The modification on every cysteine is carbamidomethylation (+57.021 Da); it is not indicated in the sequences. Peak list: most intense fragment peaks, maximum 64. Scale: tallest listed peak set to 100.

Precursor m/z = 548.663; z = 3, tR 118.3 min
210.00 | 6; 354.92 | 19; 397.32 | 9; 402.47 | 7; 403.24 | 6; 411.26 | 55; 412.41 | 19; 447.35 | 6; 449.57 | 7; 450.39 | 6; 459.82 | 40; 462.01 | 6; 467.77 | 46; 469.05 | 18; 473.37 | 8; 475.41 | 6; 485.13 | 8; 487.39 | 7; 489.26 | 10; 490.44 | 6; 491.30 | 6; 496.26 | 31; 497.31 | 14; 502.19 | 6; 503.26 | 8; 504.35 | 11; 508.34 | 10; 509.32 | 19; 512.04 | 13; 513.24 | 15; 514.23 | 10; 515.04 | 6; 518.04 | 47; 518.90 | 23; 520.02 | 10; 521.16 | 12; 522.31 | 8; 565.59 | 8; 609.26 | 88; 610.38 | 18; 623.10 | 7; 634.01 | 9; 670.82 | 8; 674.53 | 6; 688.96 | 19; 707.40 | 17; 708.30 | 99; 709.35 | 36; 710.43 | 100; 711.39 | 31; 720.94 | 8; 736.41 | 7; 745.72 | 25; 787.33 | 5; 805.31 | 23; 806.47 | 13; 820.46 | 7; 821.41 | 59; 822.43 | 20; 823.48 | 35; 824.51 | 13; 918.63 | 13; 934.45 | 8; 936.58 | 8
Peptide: R[Label:13C(6)15N(4)]ESPEVLLTLDILK[Label:13C(6)15N(2)]
ID confidence: 99%
Modified residues: a heavy SILAC label on R1 and a heavy SILAC label on K14
Chemical formula: C61[13C]12H128N12[15N]6O23
Monoisotopic mass: 1642.9624 Da
Bonds covered: 7 of 13
Source protein: Cytoplasmic dynein 1 heavy chain 1 (DYNC1H1, Q14204)
Species: Homo sapiens
Peak assignments: 354.92 (b6^2), 411.26 (b7^2), 467.77 (b8^2), 469.05 (y8^2), 496.26 (y4), 509.32 (b9-18^2 or y9-18^2), 518.04 (b9^2 or y9^2), 609.26 (b5), 610.38 (b5 iso1), 688.96 (b12^2), 708.30 (b6), 709.35 (b6 iso1), 710.43 (y6), 711.39 (y6 iso1), 736.41 (b13-18^2), 745.72 (b13^2), 821.41 (b7), 822.43 (b7 iso1), 823.48 (y7), 824.51 (y7 iso1), 934.45 (b8), 936.58 (y8)

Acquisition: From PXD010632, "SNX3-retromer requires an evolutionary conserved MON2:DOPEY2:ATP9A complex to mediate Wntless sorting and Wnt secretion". Sample species: Homo sapiens. Experimental condition: strain: RPE-1; material: cell lysate; extract: GFP nanotrap immunoprecipitation; silac channels: GFP (light), GFP-SNX3 (medium), GFP-SNX12 (heavy). Cleavage enzyme: trypsin. MS instrument: LTQ Orbitrap Velos | fragmentation: CID. Expect fragment mass errors of up to 0.5 m/z.